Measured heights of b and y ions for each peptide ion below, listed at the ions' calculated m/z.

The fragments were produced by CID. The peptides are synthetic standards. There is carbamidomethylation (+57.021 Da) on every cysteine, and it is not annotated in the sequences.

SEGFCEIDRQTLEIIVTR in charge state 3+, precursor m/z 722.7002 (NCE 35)
217.082 3 b2
274.103 5 b3
276.167 7 y2
301.205 1 y5^2
365.727 1 y6^2
375.235 22 y3
421.172 6 b4
422.269 3 y7^2
488.319 51 y4
536.822 4 y9^2
547.732 4 b9^2
581.202 3 b5
601.403 51 y5
611.761 16 b10^2
614.872 14 y10^2
662.285 37 b11^2
672.386 12 y11^2
710.245 68 b6
730.446 68 y6
783.349 67 b13^2
793.449 22 y13^2
823.329 8 b7
839.891 62 b14^2
843.530 30 y7
873.464 52 y14^2
896.433 36 b15^2
938.356 8 b8
944.578 23 y8
945.967 51 b16^2
946.999 25 y15^2
975.509 100 y16^2
996.491 13 b17^2
1040.031 2 y17^2
1072.636 4 y9
1094.457 3 b9
1222.516 1 b10
1228.737 1 y10
1323.563 3 b11
1436.647 1 b12
1456.848 1 y12
1565.690 1 b13

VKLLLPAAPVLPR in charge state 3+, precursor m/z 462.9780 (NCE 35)
171.131 1 b3^2
175.119 1 y1
193.132 1 y3^2
228.171 1 b2
242.666 1 y4^2
272.172 2 y2
284.215 1 b5^2
291.192 100 y5^2
326.711 11 y6^2
332.741 2 b6^2
341.255 1 b3
362.229 1 y7^2
368.260 4 b7^2
385.256 9 y3
403.779 42 b8^2
410.756 11 y8^2
452.305 4 b9^2
454.339 3 b4
467.298 3 y9^2
484.324 5 y4
501.839 2 b10^2
523.840 1 y10^2
558.381 1 b11^2
567.423 6 b5
580.382 3 y11^2
581.377 47 y5
606.908 1 b12^2
652.414 2 y6
664.476 1 b6
723.451 1 y7
735.513 6 b7
806.550 34 b8
820.504 1 y8
903.603 1 b9
933.588 1 y9
1002.671 1 b10
1046.672 1 y10
1115.755 1 b11

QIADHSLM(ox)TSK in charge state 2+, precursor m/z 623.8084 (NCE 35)
234.145 10 y2
242.150 19 b2
283.140 2 b5^2
298.160 1 y5^2
313.187 6 b3
335.193 7 y3
383.198 1 b7^2
410.205 33 y7^2
428.214 5 b4
467.719 7 y8^2
482.228 12 y4
503.237 56 y9^2
507.240 10 b9^2
550.756 10 b10^2
559.779 12 y10^2
565.273 12 b5
595.312 28 y5
652.305 2 b6
682.344 25 y6
765.389 40 b7
819.403 49 y7
912.424 52 b8
934.430 26 y8
1005.467 51 y9
1013.472 100 b9
1100.504 9 b10
1118.551 4 y10

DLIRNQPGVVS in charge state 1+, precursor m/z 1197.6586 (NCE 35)
458.261 3 y5
498.303 5 b4
586.320 1 y6
612.346 6 b5
700.362 1 y7
740.405 8 b6
837.458 1 b7
856.464 3 y8
894.479 2 b8
969.548 5 y9
993.548 8 b9
1082.632 100 y10
1092.616 37 b10

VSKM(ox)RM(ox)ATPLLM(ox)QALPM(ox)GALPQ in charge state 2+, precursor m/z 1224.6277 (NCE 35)
357.213 1 y3
428.250 1 y4
462.238 1 b4
485.272 1 y5
618.339 2 b5
632.307 1 y6
704.361 1 b12^2
729.360 81 y7
765.375 4 b6
768.391 1 b13^2
803.909 1 b14^2
836.412 7 b7
842.444 12 y8
860.451 4 b15^2
908.978 1 b16^2
913.481 3 y9
937.459 22 b8
982.495 23 b17^2
1011.006 5 b18^2
1034.512 2 b9
1041.540 6 y10
1046.525 25 b19^2
1067.530 7 y19^2
1103.067 100 b20^2
1131.578 9 y20^2
1147.596 14 b10
1151.593 48 b21^2
1188.575 9 y11
1260.680 18 b11
1301.659 4 y12
1407.716 11 b12
1414.743 1 y13
1511.796 23 y14
1535.774 8 b13
1606.811 14 b14
1612.844 5 y15
1683.881 1 y16
1719.895 93 b15
1816.948 1 b16
1830.916 1 y17
1963.984 2 b17
1987.017 1 y18